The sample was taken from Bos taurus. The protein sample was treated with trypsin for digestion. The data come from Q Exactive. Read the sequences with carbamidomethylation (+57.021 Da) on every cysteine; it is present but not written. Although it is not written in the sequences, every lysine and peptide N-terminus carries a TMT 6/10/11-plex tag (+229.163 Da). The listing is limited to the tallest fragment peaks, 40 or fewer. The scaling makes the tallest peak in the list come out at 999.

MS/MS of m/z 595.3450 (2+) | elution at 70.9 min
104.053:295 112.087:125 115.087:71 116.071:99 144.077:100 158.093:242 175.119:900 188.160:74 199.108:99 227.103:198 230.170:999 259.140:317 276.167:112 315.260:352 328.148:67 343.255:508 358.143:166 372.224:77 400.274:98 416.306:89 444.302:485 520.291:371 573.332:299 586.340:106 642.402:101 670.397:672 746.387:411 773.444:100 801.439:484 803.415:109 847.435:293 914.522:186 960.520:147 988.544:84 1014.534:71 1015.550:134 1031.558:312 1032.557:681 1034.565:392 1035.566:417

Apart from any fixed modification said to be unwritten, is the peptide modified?
No, nothing to report.

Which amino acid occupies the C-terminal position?
That is arginine (R).

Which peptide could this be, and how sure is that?
LTPEMLTR
Confidence: 0.99
Alternative assignments: none

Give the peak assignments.
y1 175.119, y2 276.167, y4 520.291, y6 746.387, y7 847.435, b1 343.255, b2 444.302, b4 670.397, b5 801.439, b6 914.522, y1-NH3 158.093, y2-NH3 259.140, y3-NH3 372.224, a1 315.260, a2 416.306, a4 642.402, a5 773.444, precursor-H2O^2 586.340, int. TP 199.108, int. PE 227.103, int. TPE 328.148, int. PEM 358.143, imm M 104.053, imm R-NH3 112.087, intact tag 230.170